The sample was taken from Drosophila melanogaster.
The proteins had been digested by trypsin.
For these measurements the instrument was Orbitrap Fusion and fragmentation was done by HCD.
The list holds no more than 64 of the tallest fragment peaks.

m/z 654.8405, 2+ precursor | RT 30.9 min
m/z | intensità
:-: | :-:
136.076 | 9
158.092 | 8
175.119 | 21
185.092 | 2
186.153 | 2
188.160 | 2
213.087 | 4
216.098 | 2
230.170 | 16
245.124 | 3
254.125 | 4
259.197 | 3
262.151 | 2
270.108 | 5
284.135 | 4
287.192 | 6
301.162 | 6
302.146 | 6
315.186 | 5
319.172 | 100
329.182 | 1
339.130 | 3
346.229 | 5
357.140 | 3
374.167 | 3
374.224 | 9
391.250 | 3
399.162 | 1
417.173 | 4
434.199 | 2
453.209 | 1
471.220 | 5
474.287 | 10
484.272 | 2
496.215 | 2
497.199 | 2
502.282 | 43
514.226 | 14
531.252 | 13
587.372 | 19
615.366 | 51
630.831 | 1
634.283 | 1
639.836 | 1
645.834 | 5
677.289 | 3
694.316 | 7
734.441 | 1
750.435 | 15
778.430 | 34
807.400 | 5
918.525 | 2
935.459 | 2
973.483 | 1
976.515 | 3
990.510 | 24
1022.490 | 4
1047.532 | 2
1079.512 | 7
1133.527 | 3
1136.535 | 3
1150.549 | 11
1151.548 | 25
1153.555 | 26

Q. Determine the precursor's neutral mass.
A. Applying (m/z − 1.00728) × 2 yields 1307.666 Da.

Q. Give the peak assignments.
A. 136.076 [immonium Y] | 158.092 [y1-NH3] | 175.119 [y1] | 185.092 [int. PD-CO] | 213.087 [int. PD] | 216.098 [int. SQ] | 230.170 [intact tag] | 245.124 [y2-NH3] | 259.197 [a1] | 262.151 [y2] | 270.108 [int. PDG] | 287.192 [b1] | 301.162 [y3-H2O] | 302.146 [y3-NH3] | 319.172 [y3] | 329.182 [int. SQL] | 346.229 [a2] | 357.140 [int. PDGS] | 374.224 [b2] | 417.173 [y4-NH3] | 434.199 [y4] | 474.287 [a3] | 484.272 [b3-H2O] | 502.282 [b3] | 514.226 [y5-NH3] | 531.252 [y5] | 587.372 [a4] | 615.366 [b4] | 645.834 [precursor-H2O²⁺] | 677.289 [y6-NH3] | 694.316 [y6] | 750.435 [a5] | 778.430 [b5] | 807.400 [y7] | 935.459 [y8] | 973.483 [b7-NH3] | 990.510 [b7] | 1022.490 [y9] | 1047.532 [b8]

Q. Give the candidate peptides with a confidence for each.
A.
- (+229.16)-GSQLYPDGSR (high)